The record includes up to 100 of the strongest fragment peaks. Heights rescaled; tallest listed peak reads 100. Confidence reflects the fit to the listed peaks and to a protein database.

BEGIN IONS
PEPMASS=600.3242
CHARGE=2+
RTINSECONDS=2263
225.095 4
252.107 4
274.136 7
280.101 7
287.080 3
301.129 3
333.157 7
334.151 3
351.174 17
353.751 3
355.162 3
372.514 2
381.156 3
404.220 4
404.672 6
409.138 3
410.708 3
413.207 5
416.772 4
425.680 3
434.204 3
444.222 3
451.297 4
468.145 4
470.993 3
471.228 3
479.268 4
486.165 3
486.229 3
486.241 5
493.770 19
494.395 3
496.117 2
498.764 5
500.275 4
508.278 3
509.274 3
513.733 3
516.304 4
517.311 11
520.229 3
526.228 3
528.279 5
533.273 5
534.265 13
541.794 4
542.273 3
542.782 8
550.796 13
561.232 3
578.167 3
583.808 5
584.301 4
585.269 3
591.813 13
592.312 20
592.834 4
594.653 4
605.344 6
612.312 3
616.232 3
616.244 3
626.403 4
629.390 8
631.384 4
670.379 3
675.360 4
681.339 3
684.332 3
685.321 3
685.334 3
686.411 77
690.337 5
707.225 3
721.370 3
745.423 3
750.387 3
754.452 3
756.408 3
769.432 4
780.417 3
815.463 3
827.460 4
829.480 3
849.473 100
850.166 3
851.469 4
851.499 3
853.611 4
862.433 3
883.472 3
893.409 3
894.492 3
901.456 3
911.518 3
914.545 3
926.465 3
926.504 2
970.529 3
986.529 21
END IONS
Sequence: VNHYGLLIDR (confidence 0.99)
Monoisotopic mass: 1198.6459 Da; Precursor mass error: -10.0 ppm; Intensity explained: 44%; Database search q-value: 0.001; Observed mass: 1198.634 Da; Termini: one end was not made by the enzyme
Ion assignments: internal NH at 252.107, b3-NH3 at 334.151, b3 at 351.174, internal HYGL at 471.228, y8^2 at 493.770, y4 at 516.304, y9-NH3^2 at 542.273, parent-NH3^2 at 591.813, y5 at 629.390, b6 at 684.332, y6 at 686.411, y7 at 849.473, y8 at 986.529

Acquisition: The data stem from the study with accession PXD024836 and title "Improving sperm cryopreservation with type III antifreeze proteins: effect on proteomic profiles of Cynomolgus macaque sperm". Experimental condition: organism: Macaca fascicularis; material: sperm. enzyme=trypsin. Recorded on timsTOF Pro.